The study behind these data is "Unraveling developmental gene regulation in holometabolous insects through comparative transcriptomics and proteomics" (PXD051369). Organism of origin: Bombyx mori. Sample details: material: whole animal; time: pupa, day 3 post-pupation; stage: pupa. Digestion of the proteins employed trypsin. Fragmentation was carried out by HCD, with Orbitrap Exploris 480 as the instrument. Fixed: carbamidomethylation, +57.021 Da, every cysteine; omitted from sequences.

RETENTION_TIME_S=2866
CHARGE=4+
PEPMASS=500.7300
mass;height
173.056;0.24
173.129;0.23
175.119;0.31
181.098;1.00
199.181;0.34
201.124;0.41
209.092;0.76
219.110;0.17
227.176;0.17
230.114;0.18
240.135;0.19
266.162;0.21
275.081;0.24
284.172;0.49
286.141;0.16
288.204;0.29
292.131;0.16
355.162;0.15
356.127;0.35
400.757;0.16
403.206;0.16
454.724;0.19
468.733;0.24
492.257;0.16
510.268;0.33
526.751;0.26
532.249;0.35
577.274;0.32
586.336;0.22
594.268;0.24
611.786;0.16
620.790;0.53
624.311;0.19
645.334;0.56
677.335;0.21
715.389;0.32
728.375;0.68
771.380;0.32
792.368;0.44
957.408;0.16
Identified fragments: y2 +HK at 284.172, y4 +PE at 510.268, y5 +N at 624.311, y6 +F at 771.380, y7++ +H at 454.724, y9++ +GS at 526.751, y10++ +T at 577.274, y11++ +S at 620.790, y12++ +L at 677.335, b2 +GD at 173.056, b3 +L at 286.141, y2-H2O at 266.162, y4-H2O at 492.257, y11-H2O++ at 611.786, b4-H2O at 355.162, GGC internal at 275.081
First choice: GDLSGGCLSTGSHFNPEHK
P(correct): 99%
Next best: none close
Backbone bonds with an ion: 11 of 18 | Protein: Superoxide dismutase [Cu-Zn] (time, Q08J22) | Residues: 71-89 | Species: Bombyx mori | Precursor neutral mass: 1998.891 Da | Residues the ladder does not order: G1-D2, S4-C7, G11-S12, P16-E17, H18-K19